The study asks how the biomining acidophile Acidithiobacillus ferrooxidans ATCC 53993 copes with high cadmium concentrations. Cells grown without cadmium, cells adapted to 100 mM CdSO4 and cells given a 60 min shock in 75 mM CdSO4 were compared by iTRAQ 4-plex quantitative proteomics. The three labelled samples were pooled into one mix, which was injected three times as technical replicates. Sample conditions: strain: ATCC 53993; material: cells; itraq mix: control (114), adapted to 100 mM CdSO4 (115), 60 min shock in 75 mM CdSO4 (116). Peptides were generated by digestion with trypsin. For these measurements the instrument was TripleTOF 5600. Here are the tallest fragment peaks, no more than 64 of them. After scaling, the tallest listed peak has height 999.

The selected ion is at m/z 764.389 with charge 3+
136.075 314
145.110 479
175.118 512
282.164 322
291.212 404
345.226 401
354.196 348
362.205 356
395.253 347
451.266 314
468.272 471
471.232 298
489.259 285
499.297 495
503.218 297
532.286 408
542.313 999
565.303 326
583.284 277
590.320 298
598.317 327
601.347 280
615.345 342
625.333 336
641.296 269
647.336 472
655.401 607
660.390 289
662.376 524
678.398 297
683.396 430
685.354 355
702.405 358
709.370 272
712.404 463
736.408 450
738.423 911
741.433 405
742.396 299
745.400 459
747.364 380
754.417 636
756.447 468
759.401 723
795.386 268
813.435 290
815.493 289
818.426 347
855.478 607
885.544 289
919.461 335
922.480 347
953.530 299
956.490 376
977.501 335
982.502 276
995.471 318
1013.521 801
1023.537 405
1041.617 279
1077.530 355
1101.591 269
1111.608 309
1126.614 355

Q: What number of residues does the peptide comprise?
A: It has 19 residues.

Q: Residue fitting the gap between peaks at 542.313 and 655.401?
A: The match is leucine or isoleucine (L/I): gap 113.088, residue mass 113.084.

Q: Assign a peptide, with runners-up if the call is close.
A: [iTRAQ4plex]-HLFITPTM[Oxidation]LGTTATNPM[Oxidation]LR, probability 99%

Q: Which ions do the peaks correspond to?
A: 542.313 is b3, 754.417 is y7-64, 655.401 is b4, 175.118 is y1, 145.110 is tag ion, 756.447 is b5, 532.286 is y4, 747.364 is y6, 1126.614 is y11-64, 1077.530 is y10, 395.253 is b2, 818.426 is y7, 919.461 is y8, 282.164 is b1, 1101.591 is b8

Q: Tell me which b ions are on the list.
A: b1, b2, b3, b4, b5 and b8.

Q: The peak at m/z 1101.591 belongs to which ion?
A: The peak at m/z 1101.591 belongs to b8, i.e. the first 8 residues (HLFITPTM), charge 1+.